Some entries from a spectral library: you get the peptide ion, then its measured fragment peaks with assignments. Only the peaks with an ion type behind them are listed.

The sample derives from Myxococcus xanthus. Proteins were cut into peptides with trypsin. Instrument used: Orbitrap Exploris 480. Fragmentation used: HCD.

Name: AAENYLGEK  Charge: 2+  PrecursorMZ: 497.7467
852.410:100 y7
446.270:88 y4
723.367:74 y6
333.178:68 y3
609.326:34 y5
923.445:33 y8
834.397:23 y7-H2O
835.385:18 y7-NH3
706.343:14 y6-NH3
272.126:13 b3
258.144:9 y2-H2O
276.156:8 y2
Estimated confidence: 99%

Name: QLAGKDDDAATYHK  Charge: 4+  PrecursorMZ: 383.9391
548.283:100 y4
284.172:68 y2
619.321:57 y5
447.236:53 y3
413.191:38 b8-H2O++
266.162:33 y2-H2O
379.436:32 precursor-H2O++++
431.202:30 y12+++
402.179:27 internal-TYH
448.711:25 b9-H2O++
310.164:24 y5++
407.524:23 y11+++
826.359:22 b8-NH3
274.645:21 y4++
379.687:21 precursor-H2O++++ M+1
355.675:20 b7-H2O++
601.311:18 y5-H2O
518.228:17 y9++
610.782:17 y11++
690.353:15 y6
352.202:13 b4-H2O
345.682:13 y6++
346.089:13 internal-DDD
372.189:12 internal-AGKD
265.119:12 internal-TY
710.351:12 b7-H2O
473.216:11 internal-ATYH
416.181:10 internal-GKDD
298.164:10 b6-H2O++
646.304:10 y12++
336.677:9 y6-H2O++
509.220:9 y9-H2O++
Estimated confidence: 99%

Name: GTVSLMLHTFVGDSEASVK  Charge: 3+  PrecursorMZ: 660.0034
860.930:100 y16++
792.370:96 y8
1139.556:57 y11
891.446:42 y9
910.462:39 y17++
1038.508:37 y10
817.420:33 y15++
851.931:33 y16-H2O++
620.327:31 y6
638.813:29 y12++
1276.617:26 y12
629.813:18 y12-H2O++
695.351:16 y13++
404.248:15 y4
333.212:14 y3
251.150:14 internal-LH
686.844:13 y13-NH3++
735.349:13 y7
332.163:11 internal-SLM
382.190:11 internal-MLH
1069.537:11 b10-H2O
Estimated confidence: 99%

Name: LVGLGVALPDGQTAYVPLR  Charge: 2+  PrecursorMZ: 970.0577
1216.635:100 y11
1400.754:36 y13
1329.716:19 y12
610.391:15 b7
385.254:15 y3
1556.842:13 y15
1004.562:10 y9
270.182:10 b3
440.286:9 b5
723.475:8 b8
609.321:6 y11++ M+1
341.219:6 internal-LGVA
592.382:5 b7-H2O
608.822:5 y11++
327.203:5 internal-VGLG
582.401:5 a7
484.330:5 y4
412.290:4 a5
695.481:3 a8
Estimated confidence: 99%